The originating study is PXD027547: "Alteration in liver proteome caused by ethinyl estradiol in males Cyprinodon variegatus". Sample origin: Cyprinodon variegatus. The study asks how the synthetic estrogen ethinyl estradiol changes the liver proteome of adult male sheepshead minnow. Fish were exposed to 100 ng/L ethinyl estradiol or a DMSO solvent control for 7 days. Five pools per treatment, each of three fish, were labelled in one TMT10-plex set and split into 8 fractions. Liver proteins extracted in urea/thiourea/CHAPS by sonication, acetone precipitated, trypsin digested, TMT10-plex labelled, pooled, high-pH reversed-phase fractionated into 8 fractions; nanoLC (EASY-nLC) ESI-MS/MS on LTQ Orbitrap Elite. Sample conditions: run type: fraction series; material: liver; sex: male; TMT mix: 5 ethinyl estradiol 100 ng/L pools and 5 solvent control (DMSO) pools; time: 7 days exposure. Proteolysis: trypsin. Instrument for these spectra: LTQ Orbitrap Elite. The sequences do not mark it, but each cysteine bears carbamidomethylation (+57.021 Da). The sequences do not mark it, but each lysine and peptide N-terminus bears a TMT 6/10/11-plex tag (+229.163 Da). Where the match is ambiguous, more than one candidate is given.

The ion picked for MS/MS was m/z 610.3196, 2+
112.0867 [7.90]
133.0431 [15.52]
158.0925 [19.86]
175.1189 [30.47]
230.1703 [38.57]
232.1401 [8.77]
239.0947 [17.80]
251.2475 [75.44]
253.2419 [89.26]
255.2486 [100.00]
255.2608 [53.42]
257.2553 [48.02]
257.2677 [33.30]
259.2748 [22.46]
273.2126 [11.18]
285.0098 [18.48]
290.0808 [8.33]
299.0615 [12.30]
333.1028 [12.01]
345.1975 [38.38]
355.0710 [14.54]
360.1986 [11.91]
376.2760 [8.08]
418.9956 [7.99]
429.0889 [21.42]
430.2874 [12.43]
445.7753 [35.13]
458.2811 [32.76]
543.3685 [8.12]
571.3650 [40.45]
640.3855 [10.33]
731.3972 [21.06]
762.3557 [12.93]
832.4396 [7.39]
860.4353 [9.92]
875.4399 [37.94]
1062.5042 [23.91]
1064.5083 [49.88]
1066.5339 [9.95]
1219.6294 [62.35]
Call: DLLCEQGR (prob. 99%)
Mods: only the fixed ones; Formula: C47[13C]4H87N14[15N]O17S; Monoisotopic mass: 1218.6230 Da; Intensity explained: 38%; Backbone bonds with an ion: 7 of 7; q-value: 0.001; Neutral mass: 1218.625 Da; Peptide ends: one end was not made by the enzyme; Order taken from the database: none
Marked peaks:
- immonium R-NH3, 112.0867
- immonium C(cam), 133.0431
- y1-NH3, 158.0925
- y1, 175.1189
- cleaved tag, 230.1703
- y2, 232.1401
- b1, 345.1975
- y3, 360.1986
- a2, 430.2874
- b2, 458.2811
- a3, 543.3685
- b3, 571.3650
- b4, 731.3972
- y6, 762.3557
- a5, 832.4396
- b5, 860.4353
- y7, 875.4399
- precursor, 1219.6294